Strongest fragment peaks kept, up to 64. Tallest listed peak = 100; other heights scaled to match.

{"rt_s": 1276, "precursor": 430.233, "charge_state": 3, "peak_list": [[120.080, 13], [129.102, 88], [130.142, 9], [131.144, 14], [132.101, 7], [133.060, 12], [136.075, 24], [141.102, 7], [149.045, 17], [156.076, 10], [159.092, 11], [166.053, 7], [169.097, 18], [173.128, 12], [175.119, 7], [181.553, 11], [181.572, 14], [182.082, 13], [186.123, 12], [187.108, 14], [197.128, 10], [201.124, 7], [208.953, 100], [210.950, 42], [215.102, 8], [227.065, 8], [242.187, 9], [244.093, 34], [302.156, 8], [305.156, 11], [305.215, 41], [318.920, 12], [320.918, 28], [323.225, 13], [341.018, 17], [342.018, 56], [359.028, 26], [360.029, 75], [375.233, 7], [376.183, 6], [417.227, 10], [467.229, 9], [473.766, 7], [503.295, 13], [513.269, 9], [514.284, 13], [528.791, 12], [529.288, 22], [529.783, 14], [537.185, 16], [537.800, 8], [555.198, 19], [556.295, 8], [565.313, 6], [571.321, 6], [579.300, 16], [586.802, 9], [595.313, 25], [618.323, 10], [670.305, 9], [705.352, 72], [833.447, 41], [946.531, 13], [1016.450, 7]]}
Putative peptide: VDQLKSDQSRL
Est. probability: 99%
Modified residues: none
Formula: C53H93N17O20
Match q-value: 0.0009
Protein match: Keratin, type II cytoskeletal 1 (KRT1, P04264)
Position in protein: 242-252
Stretches of unproven order: S9-R10
Peak annotations: 705.352 y6, 833.447 y7, 595.313 y10++, 529.288 y9-NH3++, 579.300 b10++, 187.108 a2, 946.531 y8, 503.295 y4, 528.791 y9-H2O++, 417.227 y7++, 618.323 y5, 586.802 y10-NH3++, 215.102 b2, 537.800 y9++, 375.233 y3, 473.766 y8++, 132.101 y1

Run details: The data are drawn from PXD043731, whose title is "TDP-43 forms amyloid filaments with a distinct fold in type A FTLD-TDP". Organism(s): Homo sapiens. Protein digestion was performed with chymotrypsin. Instrument: Orbitrap Eclipse (fragmentation by HCD).